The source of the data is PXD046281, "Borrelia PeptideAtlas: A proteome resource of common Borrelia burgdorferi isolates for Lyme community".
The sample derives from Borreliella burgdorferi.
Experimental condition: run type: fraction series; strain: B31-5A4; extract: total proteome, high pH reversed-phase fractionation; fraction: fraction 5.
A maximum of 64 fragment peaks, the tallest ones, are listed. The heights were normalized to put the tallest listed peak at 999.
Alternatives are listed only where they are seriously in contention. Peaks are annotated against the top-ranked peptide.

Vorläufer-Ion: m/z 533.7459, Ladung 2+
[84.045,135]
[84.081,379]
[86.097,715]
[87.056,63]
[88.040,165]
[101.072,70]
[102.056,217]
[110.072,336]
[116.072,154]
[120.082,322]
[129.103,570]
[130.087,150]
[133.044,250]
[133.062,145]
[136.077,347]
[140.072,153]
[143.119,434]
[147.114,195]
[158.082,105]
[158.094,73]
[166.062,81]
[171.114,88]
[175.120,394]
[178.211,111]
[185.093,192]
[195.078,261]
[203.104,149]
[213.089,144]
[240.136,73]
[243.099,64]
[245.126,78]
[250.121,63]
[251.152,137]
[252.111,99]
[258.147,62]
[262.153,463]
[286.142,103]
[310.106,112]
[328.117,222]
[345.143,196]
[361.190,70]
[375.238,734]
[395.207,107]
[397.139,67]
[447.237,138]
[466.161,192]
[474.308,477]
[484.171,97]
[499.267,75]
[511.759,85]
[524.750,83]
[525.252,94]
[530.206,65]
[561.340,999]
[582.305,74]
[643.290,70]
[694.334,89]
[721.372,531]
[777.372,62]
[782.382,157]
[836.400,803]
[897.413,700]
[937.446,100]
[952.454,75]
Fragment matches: 84.045 immonium E-H2O, 102.056 a1, 110.072 immonium H, 120.082 immonium F, 136.077 immonium Y, 158.094 y1-NH3, 175.120 y1, 203.104 a2, 213.089 b2-H2O, 361.190 y5^2, 721.372 y5, 836.400 y6, 937.446 y7
Leading candidate: ETN[+0.9840]FHVYR - fairly high
Modifications: deamidation on N3 | Residues the ladder does not order: F4-Y7